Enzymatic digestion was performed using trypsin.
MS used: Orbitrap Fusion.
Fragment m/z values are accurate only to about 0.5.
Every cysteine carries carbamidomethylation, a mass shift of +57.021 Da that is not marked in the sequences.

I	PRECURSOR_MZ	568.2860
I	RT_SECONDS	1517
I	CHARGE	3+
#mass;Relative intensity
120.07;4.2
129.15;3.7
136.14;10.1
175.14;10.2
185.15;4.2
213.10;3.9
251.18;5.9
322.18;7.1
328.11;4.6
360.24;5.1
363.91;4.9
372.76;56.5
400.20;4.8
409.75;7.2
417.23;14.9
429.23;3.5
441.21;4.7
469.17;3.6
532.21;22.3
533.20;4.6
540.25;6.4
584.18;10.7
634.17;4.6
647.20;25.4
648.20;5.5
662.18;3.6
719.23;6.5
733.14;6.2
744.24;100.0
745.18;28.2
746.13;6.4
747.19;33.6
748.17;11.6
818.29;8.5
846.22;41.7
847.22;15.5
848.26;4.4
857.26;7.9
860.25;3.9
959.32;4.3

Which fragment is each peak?
* 120.07 = F immonium
* 136.14 = Y immonium
* 175.14 = y1
* 185.15 = b2
* 322.18 = b3
* 372.76 = y6 2+
* 400.20 = y3-NH3
* 417.23 = y3
* 429.23 = y7 2+
* 441.21 = a4
* 469.17 = b4
* 532.21 = y4
* 533.20 = y4 M+1
* 584.18 = b5
* 647.20 = y5
* 648.20 = y5 M+1
* 719.23 = a6
* 744.24 = y6
* 745.18 = y6 M+1
* 747.19 = b6
* 748.17 = b6 M+1
* 818.29 = a7
* 846.22 = b7
* 847.22 = b7 M+1
* 857.26 = y7
* 959.32 = b8

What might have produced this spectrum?
LAHFDYVLPDDLER
Est. probability: 99%
Could also be: none

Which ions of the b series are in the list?
b2, b3, b4, b5, b6, b7 and b8.